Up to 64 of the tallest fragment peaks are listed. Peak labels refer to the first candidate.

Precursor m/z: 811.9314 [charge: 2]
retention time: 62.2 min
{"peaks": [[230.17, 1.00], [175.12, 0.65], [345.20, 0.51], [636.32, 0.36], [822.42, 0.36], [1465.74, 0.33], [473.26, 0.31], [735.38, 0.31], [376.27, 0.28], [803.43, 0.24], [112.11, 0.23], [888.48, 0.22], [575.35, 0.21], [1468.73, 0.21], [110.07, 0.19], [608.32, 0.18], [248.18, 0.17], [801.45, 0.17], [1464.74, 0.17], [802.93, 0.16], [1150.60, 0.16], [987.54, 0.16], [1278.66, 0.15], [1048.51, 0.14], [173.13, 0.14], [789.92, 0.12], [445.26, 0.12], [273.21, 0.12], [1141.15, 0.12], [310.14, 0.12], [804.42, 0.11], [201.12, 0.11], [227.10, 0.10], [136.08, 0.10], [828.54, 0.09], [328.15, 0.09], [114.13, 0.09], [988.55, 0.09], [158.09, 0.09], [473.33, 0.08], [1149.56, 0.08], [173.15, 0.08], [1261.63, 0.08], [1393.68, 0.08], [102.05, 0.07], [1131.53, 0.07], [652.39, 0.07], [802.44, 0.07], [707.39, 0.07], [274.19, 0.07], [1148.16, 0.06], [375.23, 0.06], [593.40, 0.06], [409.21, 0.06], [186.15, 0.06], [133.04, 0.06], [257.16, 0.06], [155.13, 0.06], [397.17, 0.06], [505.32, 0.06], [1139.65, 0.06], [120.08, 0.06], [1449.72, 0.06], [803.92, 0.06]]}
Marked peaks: 102.05: immonium E; 136.08: immonium Y; 158.09: y1-NH3; 173.13: internal TV-CO; 175.12: y1; 201.12: internal TV; 227.10: internal PE; 230.17: cleaved tag; 257.16: y2-NH3; 274.19: y2; 310.14: internal PET-H2O; 328.15: internal PET; 345.20: b1; 375.23: y3; 445.26: a2; 473.26: b2; 575.35: y5; 608.32: a3; 636.32: b3; 707.39: a4; 735.38: b4; 801.45: y7; 802.93: precursor-H2O 2+; 803.43: precursor-H2O 2+ isotope; 822.42: b5; 888.48: y8; 987.54: y9; 1048.51: b7; 1149.56: b8; 1150.60: y10; 1261.63: y11-NH3; 1278.66: y11
Best match: (+229.16)-DQYVSPETVTVR (almost certain)
Modifications: a TMT 6/10/11-plex tag on the N-terminus
Molecular formula: C68[13C]4H116N17[15N]O24
Error: -2.0 ppm
Explained intensity: 66%
Backbone bonds with an ion: 10 of 11
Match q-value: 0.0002
Protein match: Sushi domain-containing protein (G3N0S9)
Organism: Bos taurus
Measured neutral mass: 1621.848 Da

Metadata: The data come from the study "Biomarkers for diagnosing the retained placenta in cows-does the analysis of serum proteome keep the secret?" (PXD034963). Taxonomy: Bos taurus. Sample details: material: serum; time: 12-24 h after calving; mixed groups: retained placenta and physiologic puerperium samples plus pooled internal standard. Protease for the digest: trypsin. Instrument for these spectra: Q Exactive.